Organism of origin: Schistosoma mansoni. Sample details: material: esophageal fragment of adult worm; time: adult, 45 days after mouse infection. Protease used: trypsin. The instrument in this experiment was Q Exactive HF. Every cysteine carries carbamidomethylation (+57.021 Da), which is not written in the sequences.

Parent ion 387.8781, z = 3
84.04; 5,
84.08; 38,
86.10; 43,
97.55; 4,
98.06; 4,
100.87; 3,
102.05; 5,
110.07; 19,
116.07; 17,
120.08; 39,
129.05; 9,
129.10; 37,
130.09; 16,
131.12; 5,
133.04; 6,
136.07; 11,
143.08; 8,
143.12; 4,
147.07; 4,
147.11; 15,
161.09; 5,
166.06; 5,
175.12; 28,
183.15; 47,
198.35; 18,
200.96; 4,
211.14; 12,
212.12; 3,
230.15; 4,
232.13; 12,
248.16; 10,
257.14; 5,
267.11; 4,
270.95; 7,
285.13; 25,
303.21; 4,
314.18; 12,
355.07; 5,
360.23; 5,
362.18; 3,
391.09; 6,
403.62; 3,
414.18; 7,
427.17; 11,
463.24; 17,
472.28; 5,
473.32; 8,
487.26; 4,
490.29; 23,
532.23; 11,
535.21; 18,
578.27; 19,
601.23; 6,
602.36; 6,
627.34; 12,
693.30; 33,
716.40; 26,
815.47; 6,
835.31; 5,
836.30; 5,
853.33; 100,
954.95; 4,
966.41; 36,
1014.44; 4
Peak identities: [(147.11, "y1 +K"), (303.21, "y2 +R"), (360.23, "y3 +G"), (473.32, "y4 +I"), (602.36, "y5 +E"), (716.40, "y6 +N"), (815.47, "y7 +V"), (129.10, "y1-H2O"), (130.09, "y1-NH3"), (161.09, "a2"), (84.04, "immonium E-H2O"), (84.08, "immonium K-NH3"), (86.10, "immonium L/I"), (102.05, "immonium E")]
Leading candidate: STSAVNEIGRK
Probability correct: 99%
Modifications: none | Theoretical neutral mass: 1160.6149 Da | Error: -2.1 ppm | Bond coverage: 7 of 10 | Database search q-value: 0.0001 | Measured neutral mass: 1160.612 Da | Order not shown by the fragments: S1-A4